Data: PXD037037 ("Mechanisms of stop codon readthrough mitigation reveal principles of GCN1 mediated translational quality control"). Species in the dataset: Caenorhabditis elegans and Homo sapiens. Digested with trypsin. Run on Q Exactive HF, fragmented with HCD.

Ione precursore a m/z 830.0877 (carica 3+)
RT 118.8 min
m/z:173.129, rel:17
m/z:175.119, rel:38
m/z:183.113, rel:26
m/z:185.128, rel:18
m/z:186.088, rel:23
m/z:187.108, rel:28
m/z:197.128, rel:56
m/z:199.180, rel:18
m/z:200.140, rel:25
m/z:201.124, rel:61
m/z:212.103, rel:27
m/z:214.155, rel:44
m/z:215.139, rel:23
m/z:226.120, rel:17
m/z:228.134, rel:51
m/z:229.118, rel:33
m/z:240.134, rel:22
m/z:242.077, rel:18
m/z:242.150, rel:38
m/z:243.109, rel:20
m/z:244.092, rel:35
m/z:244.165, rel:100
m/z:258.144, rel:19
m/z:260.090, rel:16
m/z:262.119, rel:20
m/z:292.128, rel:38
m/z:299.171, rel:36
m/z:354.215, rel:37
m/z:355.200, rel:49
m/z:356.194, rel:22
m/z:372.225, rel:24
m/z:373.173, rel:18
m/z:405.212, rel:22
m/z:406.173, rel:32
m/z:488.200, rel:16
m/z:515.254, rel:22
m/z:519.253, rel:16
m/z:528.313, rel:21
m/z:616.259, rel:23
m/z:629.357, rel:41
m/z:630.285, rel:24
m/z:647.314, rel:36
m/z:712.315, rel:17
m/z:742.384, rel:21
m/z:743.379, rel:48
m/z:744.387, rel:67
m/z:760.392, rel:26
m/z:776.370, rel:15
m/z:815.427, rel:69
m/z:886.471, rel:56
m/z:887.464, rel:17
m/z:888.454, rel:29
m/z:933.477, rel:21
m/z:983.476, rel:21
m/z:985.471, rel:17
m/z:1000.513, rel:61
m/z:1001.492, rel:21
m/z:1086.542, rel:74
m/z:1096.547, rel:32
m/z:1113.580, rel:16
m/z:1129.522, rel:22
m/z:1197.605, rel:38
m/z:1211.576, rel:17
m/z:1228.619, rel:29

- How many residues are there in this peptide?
  A total of 23 residues.

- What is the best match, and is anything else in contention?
  1. QIYQNIQDGSLDLNAADTGVQPK, secure

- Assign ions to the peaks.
  244.165 -> y2, 372.225 -> y3, 528.313 -> y5, 629.357 -> y6, 744.387 -> y7, 815.427 -> y8, 886.471 -> y9, 1000.513 -> y10, 1113.580 -> y11, 1228.619 -> y12, 743.379 -> y15++, 242.150 -> b2, 405.212 -> b3, 647.314 -> b5, 760.392 -> b6, 888.454 -> b7, 354.215 -> y3-H2O, 355.200 -> y3-NH3, 983.476 -> y10-NH3, 1096.547 -> y11-NH3, 1211.576 -> y12-NH3, 515.254 -> b4-H2O, 630.285 -> b5-NH3, 742.384 -> b6-H2O, 985.471 -> b8-H2O, 1129.522 -> b10-H2O, 214.155 -> a2, 173.129 -> int. SL-CO, 183.113 -> int. SL-H2O, 186.088 -> int. NA, 200.140 -> int. NI-CO, 201.124 -> int. SL, 226.120 -> int. QP, 228.134 -> int. NI, 229.118 -> int. LD, 240.134 -> int. GSL-H2O, 242.077 -> int. DGS-H2O, 243.109 -> int. QN, 244.092 -> int. QD, 258.144 -> int. GSL, 260.090 -> int. DGS, 292.128 -> int. YQ, 299.171 -> int. LNA, 356.194 -> int. QNI, 373.173 -> int. DGSL, 406.173 -> int. YQN, 519.253 -> int. IYQN